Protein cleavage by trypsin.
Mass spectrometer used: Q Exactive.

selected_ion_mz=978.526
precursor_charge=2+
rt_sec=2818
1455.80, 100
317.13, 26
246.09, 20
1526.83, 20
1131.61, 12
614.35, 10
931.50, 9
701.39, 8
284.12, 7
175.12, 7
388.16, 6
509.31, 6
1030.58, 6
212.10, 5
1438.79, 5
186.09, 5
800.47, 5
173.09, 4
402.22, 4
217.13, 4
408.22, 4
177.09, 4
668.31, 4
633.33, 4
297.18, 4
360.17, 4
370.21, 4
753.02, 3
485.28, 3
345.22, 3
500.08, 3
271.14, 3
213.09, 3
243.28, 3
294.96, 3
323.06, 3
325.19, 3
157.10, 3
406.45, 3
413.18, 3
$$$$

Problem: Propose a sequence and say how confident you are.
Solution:
* MNAIAPNLTVMVGELVGAR, probability 99%

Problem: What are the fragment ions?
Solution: 157.10 -> int(VG), 175.12 -> y1, 186.09 -> int(NA), 212.10 -> int(PN), 246.09 -> b2, 317.13 -> b3, 325.19 -> int(PNL), 370.21 -> int(NAIA), 413.18 -> b4-NH3, 701.39 -> y7, 800.47 -> y8, 931.50 -> y9, 1030.58 -> y10, 1131.61 -> y11, 1455.80 -> y14, 1526.83 -> y15

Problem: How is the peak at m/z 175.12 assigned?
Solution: At m/z 175.12 the ion is y1, which denotes the last residue (R), charge 1+.

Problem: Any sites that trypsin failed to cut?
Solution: None present.

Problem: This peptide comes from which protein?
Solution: Nop domain-containing protein (LOC112288739, A0A2K1JUQ8, Physcomitrium patens), residues 277 to 295; the same sequence is also encoded elsewhere (other genes: 1).

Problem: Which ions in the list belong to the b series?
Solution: b2 and b3.